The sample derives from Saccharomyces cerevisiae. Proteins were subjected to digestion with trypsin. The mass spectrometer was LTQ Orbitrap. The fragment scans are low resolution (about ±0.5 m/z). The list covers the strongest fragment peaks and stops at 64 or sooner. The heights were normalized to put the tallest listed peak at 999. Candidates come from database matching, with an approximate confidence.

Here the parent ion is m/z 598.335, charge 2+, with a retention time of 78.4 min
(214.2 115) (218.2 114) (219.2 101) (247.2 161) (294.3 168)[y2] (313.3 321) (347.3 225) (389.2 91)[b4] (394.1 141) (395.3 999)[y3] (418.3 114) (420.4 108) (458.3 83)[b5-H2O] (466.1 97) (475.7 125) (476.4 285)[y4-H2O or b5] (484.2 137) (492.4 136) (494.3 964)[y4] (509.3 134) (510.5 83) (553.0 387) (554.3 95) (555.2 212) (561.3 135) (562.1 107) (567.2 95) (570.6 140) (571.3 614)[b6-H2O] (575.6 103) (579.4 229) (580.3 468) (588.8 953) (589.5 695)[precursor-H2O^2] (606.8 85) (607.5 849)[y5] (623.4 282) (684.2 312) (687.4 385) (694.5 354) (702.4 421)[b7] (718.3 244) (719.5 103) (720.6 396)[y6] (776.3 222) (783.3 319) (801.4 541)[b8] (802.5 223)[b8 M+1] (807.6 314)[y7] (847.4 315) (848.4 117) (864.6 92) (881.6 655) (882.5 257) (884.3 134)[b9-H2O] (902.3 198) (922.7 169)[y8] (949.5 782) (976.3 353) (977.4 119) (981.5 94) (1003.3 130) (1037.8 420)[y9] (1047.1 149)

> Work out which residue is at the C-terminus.
The residue is arginine (R).

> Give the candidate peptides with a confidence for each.
SADDSIIVTLR[+6.0201]
Reliability: 99%

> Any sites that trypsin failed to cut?
Missed cleavages: none.

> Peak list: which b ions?
b4, b7 and b8.